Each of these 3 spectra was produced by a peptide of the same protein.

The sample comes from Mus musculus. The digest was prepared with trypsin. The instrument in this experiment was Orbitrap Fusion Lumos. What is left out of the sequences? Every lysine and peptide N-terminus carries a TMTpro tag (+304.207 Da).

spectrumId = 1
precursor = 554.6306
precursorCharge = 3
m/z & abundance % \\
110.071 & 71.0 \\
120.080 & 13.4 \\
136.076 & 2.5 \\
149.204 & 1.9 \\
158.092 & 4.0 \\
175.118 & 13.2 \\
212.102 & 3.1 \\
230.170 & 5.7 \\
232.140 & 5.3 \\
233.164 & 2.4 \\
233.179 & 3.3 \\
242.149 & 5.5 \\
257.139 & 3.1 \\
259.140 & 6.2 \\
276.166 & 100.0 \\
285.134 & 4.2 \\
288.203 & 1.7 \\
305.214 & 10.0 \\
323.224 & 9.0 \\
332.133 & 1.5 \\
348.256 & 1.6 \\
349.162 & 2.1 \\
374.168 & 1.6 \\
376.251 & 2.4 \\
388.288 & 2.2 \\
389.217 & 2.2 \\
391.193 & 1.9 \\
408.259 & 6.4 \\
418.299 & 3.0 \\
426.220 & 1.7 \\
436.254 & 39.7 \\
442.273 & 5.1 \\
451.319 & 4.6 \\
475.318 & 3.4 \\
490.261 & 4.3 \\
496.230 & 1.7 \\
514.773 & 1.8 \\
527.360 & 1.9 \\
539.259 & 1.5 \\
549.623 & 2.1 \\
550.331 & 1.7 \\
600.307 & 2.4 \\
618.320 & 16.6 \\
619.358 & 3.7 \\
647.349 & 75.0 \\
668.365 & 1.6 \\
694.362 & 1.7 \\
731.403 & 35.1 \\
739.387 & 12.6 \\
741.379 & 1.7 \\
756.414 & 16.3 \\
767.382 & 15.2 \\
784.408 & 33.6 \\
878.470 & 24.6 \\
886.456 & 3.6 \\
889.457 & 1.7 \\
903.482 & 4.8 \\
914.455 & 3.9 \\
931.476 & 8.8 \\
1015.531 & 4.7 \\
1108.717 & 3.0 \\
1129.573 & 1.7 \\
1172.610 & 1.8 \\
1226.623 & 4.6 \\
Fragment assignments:
- 175.118: y(1)
- 276.166: y(2)
- 391.193: y(3)
- 490.261: y(4)
- 618.320: y(5)
- 731.403: y(6)
- 878.470: y(7)
- 1015.531: y(8)
- 1129.573: y(9)
- 1226.623: y(10)
- 436.254: b(1)
- 647.349: b(3)
- 784.408: b(4)
- 931.476: b(5)
- 1172.610: b(7)
- 158.092: y(1)-NH3
- 259.140: y(2)-NH3
- 374.168: y(3)-NH3
- 600.307: y(5)-H2O
- 767.382: b(4)-NH3
- 914.455: b(5)-NH3
- 408.259: a(1)
- 619.358: a(3)
- 756.414: a(4)
- 903.482: a(5)
- 212.102: internal PN
- 242.149: internal LQ
- 257.139: internal HF-CO
- 285.134: internal HF
- 349.162: internal PNH
- 389.217: internal FLQ
- 496.230: internal PNHF
- 110.071: imm H
- 120.080: imm F
- 305.214: tag ion
Interpretation: MPNHFLQVDTR
Estimated confidence: almost certain

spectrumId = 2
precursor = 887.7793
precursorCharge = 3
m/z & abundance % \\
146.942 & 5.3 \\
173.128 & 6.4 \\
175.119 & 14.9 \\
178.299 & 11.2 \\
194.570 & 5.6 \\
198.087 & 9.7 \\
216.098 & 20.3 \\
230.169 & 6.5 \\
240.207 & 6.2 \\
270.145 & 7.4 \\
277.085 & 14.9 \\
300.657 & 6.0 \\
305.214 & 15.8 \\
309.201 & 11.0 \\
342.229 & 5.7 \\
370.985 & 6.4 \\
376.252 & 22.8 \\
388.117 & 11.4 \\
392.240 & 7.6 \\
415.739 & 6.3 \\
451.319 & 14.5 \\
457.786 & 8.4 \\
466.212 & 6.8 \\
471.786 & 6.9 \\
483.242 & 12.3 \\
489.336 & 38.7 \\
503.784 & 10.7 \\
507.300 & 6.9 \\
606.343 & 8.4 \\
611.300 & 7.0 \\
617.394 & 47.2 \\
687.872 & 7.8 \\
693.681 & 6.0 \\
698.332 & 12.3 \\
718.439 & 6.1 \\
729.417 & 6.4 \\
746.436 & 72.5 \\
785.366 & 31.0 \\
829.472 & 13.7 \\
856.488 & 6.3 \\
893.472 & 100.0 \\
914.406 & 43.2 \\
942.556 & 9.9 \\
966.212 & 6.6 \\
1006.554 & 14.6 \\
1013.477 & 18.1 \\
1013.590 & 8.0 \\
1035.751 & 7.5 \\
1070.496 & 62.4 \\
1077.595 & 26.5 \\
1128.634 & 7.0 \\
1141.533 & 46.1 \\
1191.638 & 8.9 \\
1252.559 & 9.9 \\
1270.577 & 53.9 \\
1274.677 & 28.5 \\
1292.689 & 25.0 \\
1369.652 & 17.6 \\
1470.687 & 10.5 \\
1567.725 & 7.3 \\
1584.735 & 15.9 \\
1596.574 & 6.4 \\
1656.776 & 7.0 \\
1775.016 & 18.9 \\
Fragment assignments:
- 175.119: y(1)
- 483.242: y(5)
- 611.300: y(6)
- 698.332: y(7)
- 785.366: y(8)
- 914.406: y(9)
- 1013.477: y(10)
- 1070.496: y(11)
- 1141.533: y(12)
- 1270.577: y(13)
- 1369.652: y(14)
- 1470.687: y(15)
- 1584.735: y(16)
- 376.252: b(1)
- 489.336: b(2)
- 617.394: b(3)
- 746.436: b(4)
- 893.472: b(5)
- 1006.554: b(6)
- 1077.595: b(7)
- 1191.638: b(8)
- 1292.689: b(9)
- 466.212: y(5)-NH3
- 1252.559: y(13)-H2O
- 729.417: b(4)-NH3
- 829.472: b(5)-CH4SO
- 942.556: b(6)-CH4SO
- 1013.590: b(7)-CH4SO
- 1274.677: b(9)-H2O
- 718.439: a(4)
- 198.087: internal NT-H2O
- 216.098: internal NT
- 277.085: internal EM(+15.99)
- 305.214: tag ion
Interpretation: ALQEM(+15.99)LANTVEAGVESSQGGGHR
Estimated confidence: almost certain

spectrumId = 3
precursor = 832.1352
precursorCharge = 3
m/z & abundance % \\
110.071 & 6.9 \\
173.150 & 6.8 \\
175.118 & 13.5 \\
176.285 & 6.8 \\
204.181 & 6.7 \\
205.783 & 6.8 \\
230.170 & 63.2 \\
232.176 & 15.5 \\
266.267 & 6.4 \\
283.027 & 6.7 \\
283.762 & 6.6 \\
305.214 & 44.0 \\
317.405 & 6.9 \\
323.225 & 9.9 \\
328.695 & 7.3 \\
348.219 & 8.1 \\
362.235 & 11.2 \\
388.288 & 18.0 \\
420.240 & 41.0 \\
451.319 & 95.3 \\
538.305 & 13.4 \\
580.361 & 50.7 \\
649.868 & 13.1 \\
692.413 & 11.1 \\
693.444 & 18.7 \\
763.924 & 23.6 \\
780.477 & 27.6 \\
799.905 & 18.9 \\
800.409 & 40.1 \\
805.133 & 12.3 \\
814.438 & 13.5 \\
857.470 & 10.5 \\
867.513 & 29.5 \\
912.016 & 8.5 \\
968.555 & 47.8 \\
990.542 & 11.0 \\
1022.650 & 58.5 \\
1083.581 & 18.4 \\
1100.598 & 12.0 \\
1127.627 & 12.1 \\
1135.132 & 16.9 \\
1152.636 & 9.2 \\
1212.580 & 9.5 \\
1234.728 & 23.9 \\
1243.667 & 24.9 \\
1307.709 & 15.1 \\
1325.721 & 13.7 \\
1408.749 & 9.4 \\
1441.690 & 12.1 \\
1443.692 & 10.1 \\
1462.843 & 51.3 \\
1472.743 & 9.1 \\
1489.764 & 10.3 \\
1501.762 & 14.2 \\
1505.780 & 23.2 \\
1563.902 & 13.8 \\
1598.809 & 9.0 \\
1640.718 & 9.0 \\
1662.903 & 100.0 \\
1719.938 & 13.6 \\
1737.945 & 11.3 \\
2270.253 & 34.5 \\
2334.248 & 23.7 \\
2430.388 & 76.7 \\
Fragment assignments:
- 451.319: y(1)
- 580.361: y(2)
- 693.444: y(3)
- 780.477: y(4)
- 867.513: y(5)
- 968.555: y(6)
- 1083.581: y(7)
- 1325.721: y(9)
- 1472.743: y(10)
- 362.235: b(1)
- 1022.650: b(4)
- 649.868: b(6)(2+)
- 763.924: b(8)(2+)
- 814.438: b(9)(2+)
- 1307.709: y(9)-H2O
- 1408.749: y(10)-CH4SO
- 1234.728: b(6)-CH4SO
- 1462.843: b(8)-CH4SO
- 1737.945: b(11)-CH4SO
- 305.214: tag ion
Interpretation: GLKDM(+15.99)ELDTSSIEK
Estimated confidence: almost certain

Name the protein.
Ryanodine receptor 1 (Ryr1, E9PZQ0).